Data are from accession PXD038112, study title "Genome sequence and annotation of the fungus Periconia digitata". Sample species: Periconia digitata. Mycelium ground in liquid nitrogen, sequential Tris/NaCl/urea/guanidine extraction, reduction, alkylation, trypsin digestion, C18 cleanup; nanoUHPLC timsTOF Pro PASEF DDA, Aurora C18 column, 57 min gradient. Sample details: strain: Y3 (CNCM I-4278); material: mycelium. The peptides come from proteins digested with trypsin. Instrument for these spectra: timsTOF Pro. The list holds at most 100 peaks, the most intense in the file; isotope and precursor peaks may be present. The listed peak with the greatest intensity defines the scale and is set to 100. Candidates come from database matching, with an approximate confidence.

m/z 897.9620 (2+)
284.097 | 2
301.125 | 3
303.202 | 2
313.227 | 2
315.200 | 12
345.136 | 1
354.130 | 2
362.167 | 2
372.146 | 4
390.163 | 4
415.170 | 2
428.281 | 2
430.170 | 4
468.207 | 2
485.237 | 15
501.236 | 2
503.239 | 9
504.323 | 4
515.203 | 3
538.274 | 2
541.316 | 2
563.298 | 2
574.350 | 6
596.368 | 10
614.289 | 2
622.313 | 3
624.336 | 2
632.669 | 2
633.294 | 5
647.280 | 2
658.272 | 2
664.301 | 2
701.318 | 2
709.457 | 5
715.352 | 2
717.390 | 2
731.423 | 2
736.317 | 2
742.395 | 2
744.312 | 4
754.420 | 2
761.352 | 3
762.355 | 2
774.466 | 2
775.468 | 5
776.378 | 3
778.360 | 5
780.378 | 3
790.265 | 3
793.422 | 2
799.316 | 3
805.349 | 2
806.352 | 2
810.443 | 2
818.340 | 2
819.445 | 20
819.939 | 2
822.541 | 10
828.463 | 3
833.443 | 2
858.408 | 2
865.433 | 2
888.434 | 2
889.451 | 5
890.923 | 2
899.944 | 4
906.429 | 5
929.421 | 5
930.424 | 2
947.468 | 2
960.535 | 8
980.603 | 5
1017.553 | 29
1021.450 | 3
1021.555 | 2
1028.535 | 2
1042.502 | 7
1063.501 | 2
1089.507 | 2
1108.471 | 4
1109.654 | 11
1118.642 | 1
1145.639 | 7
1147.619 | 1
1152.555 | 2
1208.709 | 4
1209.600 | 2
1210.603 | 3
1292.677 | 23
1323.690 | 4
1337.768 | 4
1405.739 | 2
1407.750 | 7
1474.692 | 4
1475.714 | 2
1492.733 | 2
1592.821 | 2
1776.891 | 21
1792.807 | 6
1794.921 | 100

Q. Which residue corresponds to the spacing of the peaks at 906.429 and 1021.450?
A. Observed difference: 115.021. Matching residue: aspartate (D). Residue mass: 115.027.

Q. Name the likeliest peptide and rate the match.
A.
* STNSIFQGADSIATVVGK, 0.99

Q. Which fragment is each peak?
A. 303.202 (y3), 362.167 (a4), 372.146 (b4-H2O), 390.163 (b4), 485.237 (b5-H2O), 503.239 (b5), 574.350 (y6), 633.294 (b6-NH3), 761.352 (b7-NH3), 762.355 (b7-NH3 iso1), 774.466 (y8), 778.360 (b7), 888.434 (b9-H2O), 889.451 (precursor-NH3^2+), 906.429 (b9), 960.535 (y10), 1017.553 (y11), 1021.450 (b10), 1108.471 (b11), 1292.677 (y13), 1405.739 (y14), 1474.692 (b15-H2O), 1475.714 (b15-NH3), 1492.733 (b15), 1794.921 (precursor)

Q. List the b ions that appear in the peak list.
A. b4, b5, b7, b9, b10, b11 and b15.

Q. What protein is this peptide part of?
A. FACT complex subunit (PDIGIT_LOCUS9132, A0A9W4UJA0), residues 93 to 110.

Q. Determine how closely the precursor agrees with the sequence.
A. The deviation from the calculated m/z of 897.9652 is -3.6 ppm.

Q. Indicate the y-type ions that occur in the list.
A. y3, y6, y8, y10, y11, y13 and y14.